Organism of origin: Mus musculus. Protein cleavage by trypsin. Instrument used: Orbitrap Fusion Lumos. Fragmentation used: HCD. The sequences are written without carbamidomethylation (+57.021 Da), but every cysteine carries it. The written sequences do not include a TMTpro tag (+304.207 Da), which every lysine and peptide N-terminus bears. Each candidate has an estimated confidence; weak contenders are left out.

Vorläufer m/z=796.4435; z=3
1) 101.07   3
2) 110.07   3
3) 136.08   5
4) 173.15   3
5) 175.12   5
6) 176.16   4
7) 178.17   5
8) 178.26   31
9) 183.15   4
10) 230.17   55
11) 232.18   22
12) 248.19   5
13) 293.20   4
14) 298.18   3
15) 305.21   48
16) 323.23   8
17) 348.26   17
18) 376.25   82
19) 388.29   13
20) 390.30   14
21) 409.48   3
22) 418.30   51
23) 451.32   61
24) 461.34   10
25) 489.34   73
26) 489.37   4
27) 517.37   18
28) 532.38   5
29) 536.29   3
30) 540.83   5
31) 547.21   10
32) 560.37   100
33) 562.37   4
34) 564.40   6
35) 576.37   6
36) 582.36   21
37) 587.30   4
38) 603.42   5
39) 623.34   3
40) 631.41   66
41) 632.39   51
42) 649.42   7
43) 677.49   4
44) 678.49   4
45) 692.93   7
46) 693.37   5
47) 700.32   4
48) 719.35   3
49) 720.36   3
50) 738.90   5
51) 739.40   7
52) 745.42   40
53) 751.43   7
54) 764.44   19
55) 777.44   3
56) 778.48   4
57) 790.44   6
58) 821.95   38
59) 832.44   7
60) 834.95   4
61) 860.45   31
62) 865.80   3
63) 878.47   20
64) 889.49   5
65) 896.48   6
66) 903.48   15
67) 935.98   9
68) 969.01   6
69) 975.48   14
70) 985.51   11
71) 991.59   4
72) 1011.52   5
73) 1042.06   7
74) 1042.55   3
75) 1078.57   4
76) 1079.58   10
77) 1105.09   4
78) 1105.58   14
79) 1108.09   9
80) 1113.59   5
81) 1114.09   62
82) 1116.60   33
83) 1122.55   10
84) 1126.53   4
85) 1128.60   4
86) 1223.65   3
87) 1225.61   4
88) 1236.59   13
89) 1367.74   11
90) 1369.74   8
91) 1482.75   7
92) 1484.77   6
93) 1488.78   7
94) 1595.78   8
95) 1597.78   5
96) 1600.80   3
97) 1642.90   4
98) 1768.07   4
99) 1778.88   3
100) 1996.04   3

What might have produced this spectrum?
LVDSKNFDDYMK
Est. probability: 0.99

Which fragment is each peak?
imm. Y: 136.08
tag ion: 305.21
a1: 390.30
b1: 418.30
y1: 451.32
a2: 489.37
b2: 517.37
b5²⁺: 576.37
y2: 582.36
b3: 632.39
y3: 745.42
b8²⁺: 764.44
precursor-H2O³⁺: 790.44
b9²⁺: 821.95
y8²⁺: 834.95
y4: 860.45
y9²⁺: 878.47
b10²⁺: 903.48
y10²⁺: 935.98
b11²⁺: 969.01
y5: 975.48
y11²⁺: 985.51
y6: 1122.55
y7: 1236.59
b9: 1642.90

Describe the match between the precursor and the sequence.
The calculated m/z equals 796.4414; accordingly, the error equals +2.6 ppm.

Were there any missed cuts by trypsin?
1 in total, after K5.

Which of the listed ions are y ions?
y1, y2, y3, y4, y5, y6, y7, y8, y9, y10 and y11.

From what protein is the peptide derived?
Fatty acid-binding protein, heart (Fabp3, P11404), residues 11 to 22.